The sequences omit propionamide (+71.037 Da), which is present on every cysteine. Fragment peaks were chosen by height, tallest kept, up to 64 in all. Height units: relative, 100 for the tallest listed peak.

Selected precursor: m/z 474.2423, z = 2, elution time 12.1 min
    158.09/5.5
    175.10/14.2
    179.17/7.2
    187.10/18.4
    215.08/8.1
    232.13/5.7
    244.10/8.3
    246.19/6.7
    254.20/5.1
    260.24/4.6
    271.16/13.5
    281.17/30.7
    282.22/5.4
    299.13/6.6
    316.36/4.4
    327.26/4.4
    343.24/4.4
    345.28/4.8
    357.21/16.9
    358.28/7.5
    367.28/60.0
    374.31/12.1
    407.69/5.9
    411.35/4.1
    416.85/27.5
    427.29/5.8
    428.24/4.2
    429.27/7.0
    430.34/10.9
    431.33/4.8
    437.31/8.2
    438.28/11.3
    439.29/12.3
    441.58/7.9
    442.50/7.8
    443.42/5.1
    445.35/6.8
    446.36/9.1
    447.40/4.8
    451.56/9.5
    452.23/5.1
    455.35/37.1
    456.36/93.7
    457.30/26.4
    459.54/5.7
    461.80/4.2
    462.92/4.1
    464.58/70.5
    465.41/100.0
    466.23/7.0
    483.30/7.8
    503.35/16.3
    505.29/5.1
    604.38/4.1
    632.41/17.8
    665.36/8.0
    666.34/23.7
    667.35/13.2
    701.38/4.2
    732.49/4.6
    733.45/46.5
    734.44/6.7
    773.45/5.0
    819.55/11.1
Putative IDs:
1. DVTEEKAR (0.99)
Mods: none | Molecular formula: C38H66N12O16 | Share of listed intensity explained: 39%
Annotated peaks: 175.10 = y1; 187.10 = a2; 215.08 = b2; 246.19 = y2; 357.21 = y3-NH3; 367.28 = y6 2+; 374.31 = y3; 416.85 = y7 2+; 427.29 = b4-H2O; 445.35 = b4; 465.41 = precursor-H2O 2+; 503.35 = y4; 632.41 = y5; 733.45 = y6; 734.44 = y6 isotope; 773.45 = b7

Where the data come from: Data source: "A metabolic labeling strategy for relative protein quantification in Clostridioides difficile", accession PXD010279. Source species: Clostridioides difficile 630. Sample details: strain: 630Δerm; material: cells; extract: cytosolic protein fraction; medium: brain heart infusion (BHI) complex medium; time: late exponential phase; internal standard: 15N-labelled cells grown on 15N-CDCM. The sample was digested using trypsin. Peptides were fragmented with CID and the spectra were recorded on LTQ Orbitrap Velos. Fragment masses are of low resolution, good to about 0.5 m/z.